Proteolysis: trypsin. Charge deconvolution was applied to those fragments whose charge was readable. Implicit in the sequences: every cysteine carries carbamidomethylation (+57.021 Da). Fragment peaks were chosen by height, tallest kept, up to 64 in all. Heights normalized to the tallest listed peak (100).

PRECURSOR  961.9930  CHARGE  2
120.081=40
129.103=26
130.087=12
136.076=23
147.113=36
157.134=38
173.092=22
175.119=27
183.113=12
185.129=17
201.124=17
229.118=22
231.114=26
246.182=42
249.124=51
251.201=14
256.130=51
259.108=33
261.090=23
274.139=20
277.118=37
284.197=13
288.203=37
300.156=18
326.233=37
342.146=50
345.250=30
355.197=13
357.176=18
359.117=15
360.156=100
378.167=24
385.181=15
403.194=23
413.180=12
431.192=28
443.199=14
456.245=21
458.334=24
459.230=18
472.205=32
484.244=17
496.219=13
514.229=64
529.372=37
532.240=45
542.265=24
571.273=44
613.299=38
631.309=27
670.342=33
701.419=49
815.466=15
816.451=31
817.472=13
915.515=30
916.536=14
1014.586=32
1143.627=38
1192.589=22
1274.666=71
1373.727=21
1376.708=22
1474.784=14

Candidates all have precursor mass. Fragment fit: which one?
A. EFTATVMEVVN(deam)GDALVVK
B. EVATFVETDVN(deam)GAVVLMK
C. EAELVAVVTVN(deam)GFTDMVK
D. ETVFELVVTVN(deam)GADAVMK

EFTATVMEVVN(deam)GDALVVK (A). Match counts for b and y ions: 15 for A, 3 for B, 2 for C and 1 for D.

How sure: very high, 98%
Fragment annotation:
| m/z | ion |
|---|---|
| 120.081 | immonium F |
| 129.103 | y1-H2O |
| 130.087 | y1-NH3 |
| 147.113 | y1 |
| 157.134 | AL-CO internal |
| 173.092 | TA internal |
| 183.113 | TV-H2O internal |
| 185.129 | AL internal |
| 201.124 | TV internal |
| 229.118 | EV internal |
| 231.114 | VM internal |
| 246.182 | y2 |
| 249.124 | a2 |
| 256.130 | TAT-H2O internal |
| 259.108 | b2-H2O |
| 261.090 | ME internal |
| 274.139 | TAT internal |
| 277.118 | b2 |
| 284.197 | ALV internal |
| 300.156 | DAL internal |
| 345.250 | y3 |
| 357.176 | GDAL internal |
| 359.117 | N(deam)GDA internal |
| 360.156 | b3-H2O |
| 378.167 | b3 |
| 431.192 | b4-H2O |
| 458.334 | y4 |
| 459.230 | VMEV internal |
| 529.372 | y5 |
| 532.240 | b5-H2O |
| 631.309 | b6-H2O |
| 701.419 | y7 |
| 816.451 | y8 |
| 915.515 | y9 |
| 1014.586 | y10 |
| 1143.627 | y11 |
| 1274.666 | y12 |
| 1373.727 | y13 |
| 1474.784 | y14 |